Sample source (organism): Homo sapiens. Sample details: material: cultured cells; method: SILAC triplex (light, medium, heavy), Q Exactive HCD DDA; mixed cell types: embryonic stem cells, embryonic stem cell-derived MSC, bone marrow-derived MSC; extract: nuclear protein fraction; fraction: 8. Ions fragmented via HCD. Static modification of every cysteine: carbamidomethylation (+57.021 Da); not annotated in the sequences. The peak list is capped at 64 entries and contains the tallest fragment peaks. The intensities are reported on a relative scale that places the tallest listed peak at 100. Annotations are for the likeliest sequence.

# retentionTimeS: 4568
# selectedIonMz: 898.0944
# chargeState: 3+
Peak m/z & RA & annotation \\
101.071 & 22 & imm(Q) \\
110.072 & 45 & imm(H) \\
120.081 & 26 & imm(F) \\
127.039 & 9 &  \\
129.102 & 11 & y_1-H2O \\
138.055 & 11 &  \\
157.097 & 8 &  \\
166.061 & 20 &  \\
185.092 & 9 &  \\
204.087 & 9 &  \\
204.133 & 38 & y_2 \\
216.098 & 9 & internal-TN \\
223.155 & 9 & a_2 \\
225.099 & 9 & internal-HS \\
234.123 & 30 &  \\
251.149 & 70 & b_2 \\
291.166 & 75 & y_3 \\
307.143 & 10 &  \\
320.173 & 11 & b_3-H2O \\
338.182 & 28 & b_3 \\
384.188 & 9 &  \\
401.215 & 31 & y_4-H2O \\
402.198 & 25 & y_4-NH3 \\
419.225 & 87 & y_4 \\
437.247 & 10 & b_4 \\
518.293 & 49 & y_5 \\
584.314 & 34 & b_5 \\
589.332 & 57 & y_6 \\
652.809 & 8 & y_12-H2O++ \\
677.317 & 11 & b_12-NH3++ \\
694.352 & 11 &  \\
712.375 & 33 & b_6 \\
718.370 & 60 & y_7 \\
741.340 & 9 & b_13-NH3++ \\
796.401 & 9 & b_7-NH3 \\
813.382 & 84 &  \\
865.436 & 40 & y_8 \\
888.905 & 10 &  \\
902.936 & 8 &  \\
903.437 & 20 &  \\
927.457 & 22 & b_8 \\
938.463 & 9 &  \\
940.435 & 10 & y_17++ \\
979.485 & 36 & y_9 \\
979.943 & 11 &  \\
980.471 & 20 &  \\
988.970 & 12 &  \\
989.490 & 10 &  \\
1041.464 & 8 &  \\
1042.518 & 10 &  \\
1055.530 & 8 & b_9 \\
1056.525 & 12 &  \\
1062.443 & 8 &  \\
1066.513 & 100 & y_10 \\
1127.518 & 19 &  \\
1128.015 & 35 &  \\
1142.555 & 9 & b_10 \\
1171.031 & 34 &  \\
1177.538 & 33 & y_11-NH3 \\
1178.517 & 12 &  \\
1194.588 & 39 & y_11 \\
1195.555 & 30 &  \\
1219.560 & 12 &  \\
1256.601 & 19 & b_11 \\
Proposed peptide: LHSVFQTNQSNNQQSNFEAVQSGK, probability 0.99
Modifications: none
Chemical formula: C113H174N36O41
Theoretical neutral mass: 2691.2637 Da
Error: -0.9 ppm
Source protein: GRB10-interacting GYF protein 2 (GIGYF2, Q6Y7W6)
Residues: 1239-1262
Protein's organism: Homo sapiens
Residues the ladder does not order: L1-H2, N12-Q13, G23-K24